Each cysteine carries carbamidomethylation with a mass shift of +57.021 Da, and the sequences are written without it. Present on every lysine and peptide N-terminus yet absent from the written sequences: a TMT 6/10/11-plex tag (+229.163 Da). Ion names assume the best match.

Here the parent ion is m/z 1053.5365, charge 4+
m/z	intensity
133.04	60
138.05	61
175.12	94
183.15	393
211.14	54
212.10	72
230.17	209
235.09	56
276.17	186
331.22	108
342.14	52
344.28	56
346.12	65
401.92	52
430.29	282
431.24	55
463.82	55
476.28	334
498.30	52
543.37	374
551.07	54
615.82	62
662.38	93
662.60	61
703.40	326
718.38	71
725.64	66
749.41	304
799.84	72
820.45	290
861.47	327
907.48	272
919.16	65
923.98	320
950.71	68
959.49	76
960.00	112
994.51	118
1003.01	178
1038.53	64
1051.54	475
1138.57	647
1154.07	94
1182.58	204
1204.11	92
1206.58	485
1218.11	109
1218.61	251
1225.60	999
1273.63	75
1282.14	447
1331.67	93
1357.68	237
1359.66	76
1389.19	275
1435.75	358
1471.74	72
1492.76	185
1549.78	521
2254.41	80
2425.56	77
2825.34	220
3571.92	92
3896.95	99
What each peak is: 175.12 y1 +R | 276.17 y2 +T | 476.28 y4 +TV | 662.38 y6 +SV | 749.41 y7 +S | 820.45 y8 +A | 907.48 y9 +S | 994.51 y10 +S | 1051.54 y11 +G | 1138.57 y12 +S | 1225.60 y13 +S | 1435.75 y15 +PI | 718.38 y15(2+) | 1492.76 y16 +G | 1549.78 y17 +G | 331.22 b1 +T | 430.29 b2 +V | 543.37 b3 +L | 703.40 b4 +C | 861.47 b6 +GT | 1206.58 b9 +CGQ | 923.98 b13(2+) | 959.49 b14(2+) +A | 1003.01 b15(2+) +S | 1038.53 b16(2+) +A | 1154.07 b19(2+) +SGS | 1182.58 b20(2+) +G | 1218.11 b21(2+) +A | 1282.14 b22(2+) +Q | 1331.67 b23(2+) +V | 1273.63 b22-NH3(2+) | 183.15 int PI-CO | 211.14 int PI | 212.10 int GGP | 346.12 int CGQ | 133.04 immonium C(cam) | 230.17 tag ion | 960.00 b14(2+) 13C | 1218.61 b21(2+) 13C
Proposed peptide: TVLCGTCGQPADKASASGSGAQVGGPISSGSSASSVTVTR
Est. probability: 99%
Mods: only the fixed ones
Molecular formula: C166[13C]8H294N50[15N]2O64S2
Precursor mass error: +4.0 ppm
Matched intensity: 82%
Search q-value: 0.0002
Source protein: Prelamin-A/C (LMNA, P02545)
Taxon: Homo sapiens
Neutral mass: 4210.117 Da

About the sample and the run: Sample organism: Homo sapiens. The sample: material: lung tissue; clinical group: never-smoker lung adenocarcinoma without EGFR or ALK alteration; extract: tryptic peptides, high-pH reversed-phase fraction, global proteome; fraction: 4. Cleaved with trypsin. Recorded with HCD fragmentation (instrument: Q Exactive).